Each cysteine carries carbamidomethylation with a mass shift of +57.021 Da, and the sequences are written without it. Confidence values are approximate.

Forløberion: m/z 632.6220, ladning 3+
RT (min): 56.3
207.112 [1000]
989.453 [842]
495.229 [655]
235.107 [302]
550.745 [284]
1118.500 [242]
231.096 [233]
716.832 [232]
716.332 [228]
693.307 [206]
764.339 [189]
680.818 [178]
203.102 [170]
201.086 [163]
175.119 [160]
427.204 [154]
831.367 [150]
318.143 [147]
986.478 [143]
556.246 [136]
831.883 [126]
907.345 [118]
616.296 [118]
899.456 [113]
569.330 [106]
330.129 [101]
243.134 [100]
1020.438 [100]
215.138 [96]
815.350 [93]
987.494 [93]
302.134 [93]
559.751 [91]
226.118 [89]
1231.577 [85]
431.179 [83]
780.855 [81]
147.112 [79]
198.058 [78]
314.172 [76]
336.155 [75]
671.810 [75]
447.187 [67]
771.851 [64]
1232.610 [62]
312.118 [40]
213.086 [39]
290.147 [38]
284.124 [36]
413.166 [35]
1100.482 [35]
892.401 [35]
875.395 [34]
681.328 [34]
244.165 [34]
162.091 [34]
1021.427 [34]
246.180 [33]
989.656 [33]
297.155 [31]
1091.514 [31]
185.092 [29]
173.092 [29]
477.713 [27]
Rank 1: SFTEAEIEPQAHEHDR
Confidence: almost certain
Next best: none
Mods: none
Formula: C80H118N24O30
Calculated mass: 1894.8446 Da
Precursor mass error: -0.2 ppm
Backbone bonds with an ion: 14 of 15
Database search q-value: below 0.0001
Organism: Bdellovibrio bacteriovorus
Order not fixed by the main ion series: S1-F2
Assignments:
y1 175.119
y2 290.147
y3 427.204
y4 556.246
y5 693.307
y6 764.339
y7 892.401
y8 989.453
y8++ 495.229
y9 1118.500
y9++ 559.751
y10 1231.577
y10++ 616.296
y11++ 680.818
y12++ 716.332
y13++ 780.855
b2 235.107
b3 336.155
y9-H2O 1100.482
y9-H2O++ 550.745
y11-H2O++ 671.810
y13-H2O++ 771.851
b3-H2O 318.143
b4-H2O 447.187
a2 207.112
int(EA-CO) 173.092
int(EA) 201.086
int(TE-CO) 203.102
int(TE-H2O) 213.086
int(EI-CO) 215.138
int(PQ) 226.118
int(TE) 231.096
int(EI) 243.134
int(TEA-H2O) 284.124
int(PQA) 297.155
int(TEA) 302.134
int(EAE-H2O) 312.118
int(AEI) 314.172
int(EAE) 330.129
int(TEAE) 431.179
y12++ isotope 716.832

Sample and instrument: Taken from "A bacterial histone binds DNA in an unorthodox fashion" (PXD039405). Sample details: organism: Bdellovibrio bacteriovorus; material: cells; extract: whole cell extract; method: Q Exactive, HCD, 120 min gradient. The protease used was trypsin. These are HCD spectra.